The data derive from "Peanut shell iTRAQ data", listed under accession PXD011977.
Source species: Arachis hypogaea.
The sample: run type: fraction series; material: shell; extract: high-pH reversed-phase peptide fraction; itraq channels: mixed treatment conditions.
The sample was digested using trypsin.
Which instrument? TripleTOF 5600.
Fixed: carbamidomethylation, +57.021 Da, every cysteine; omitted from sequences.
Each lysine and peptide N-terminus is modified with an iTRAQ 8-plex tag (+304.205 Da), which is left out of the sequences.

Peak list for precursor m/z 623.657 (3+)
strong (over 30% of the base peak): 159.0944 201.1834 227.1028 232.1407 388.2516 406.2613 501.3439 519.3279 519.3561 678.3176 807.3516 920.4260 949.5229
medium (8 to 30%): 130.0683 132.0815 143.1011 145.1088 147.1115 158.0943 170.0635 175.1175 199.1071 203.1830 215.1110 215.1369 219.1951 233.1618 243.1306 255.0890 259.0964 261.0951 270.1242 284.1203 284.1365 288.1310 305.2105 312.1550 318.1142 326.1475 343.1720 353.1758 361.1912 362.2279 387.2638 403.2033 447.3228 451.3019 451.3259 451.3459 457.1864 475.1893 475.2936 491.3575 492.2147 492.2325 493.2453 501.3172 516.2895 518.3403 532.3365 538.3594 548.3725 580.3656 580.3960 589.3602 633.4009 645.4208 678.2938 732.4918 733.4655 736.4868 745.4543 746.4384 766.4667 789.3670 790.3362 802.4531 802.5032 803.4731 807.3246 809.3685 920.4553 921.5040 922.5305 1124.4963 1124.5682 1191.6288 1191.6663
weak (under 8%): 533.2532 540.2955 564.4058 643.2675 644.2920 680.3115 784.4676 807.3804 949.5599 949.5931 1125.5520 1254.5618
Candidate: TLPEGFLEWMEGR [0.99]
Explained intensity: 28%; Backbone bonds with an ion: 9 of 12; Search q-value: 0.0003; Species: Arachis hypogaea; Order not shown by the fragments: L2-E4, M10-E11
Labelled peaks:
158.0943: y1-17
159.0944: W immonium
175.1175: y1
215.1110: y2-17
232.1407: y2
305.2105: cleaved tag
343.1720: y3-18
406.2613: b1
475.1893: y4-17
491.3575: a2
492.2147: y4
678.2938: y5
745.4543: b4
802.4531: b5
807.3516: y6
920.4260: y7
949.5229: b6
1191.6663: b8